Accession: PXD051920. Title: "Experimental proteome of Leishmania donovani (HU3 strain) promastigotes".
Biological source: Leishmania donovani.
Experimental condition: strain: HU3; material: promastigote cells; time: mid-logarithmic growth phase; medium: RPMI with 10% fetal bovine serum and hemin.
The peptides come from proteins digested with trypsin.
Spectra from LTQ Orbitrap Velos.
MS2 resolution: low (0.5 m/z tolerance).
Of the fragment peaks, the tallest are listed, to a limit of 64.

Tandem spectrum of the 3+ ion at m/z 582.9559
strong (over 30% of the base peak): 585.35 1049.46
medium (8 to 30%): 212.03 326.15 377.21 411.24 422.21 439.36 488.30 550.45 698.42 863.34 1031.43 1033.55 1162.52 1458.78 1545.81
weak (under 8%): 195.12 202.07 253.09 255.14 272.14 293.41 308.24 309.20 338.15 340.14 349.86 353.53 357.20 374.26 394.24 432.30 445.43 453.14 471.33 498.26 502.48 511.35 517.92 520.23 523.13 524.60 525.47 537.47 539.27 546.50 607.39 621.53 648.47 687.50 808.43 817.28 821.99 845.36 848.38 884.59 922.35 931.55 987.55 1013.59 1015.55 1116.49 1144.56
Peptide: NSSYFIEWIPNNIK plus a sodium ion in place of a proton (+21.982 Da), site not determined (confidence 0.90)
Annotation: 585.35 [y5] | 1049.46 [b8] | 1545.81 [y12] | 863.34 [b7] | 1031.43 [b8-H2O] | 698.42 [y6] | 1162.52 [b9] | 1458.78 [y11] | 488.30 [y4] | 525.47 [b8 2+] | 884.59 [y7] | 202.07 [b2] | 374.26 [y3] | 845.36 [b7-H2O] | 272.14 [b3-NH3] | 357.20 [y3-NH3] | 1144.56 [b9-H2O] | 471.33 [y4-NH3] | 432.30 [b7 2+] | 648.47 [y10 2+] | 687.50 [b11 2+] | 349.86 [y6 2+]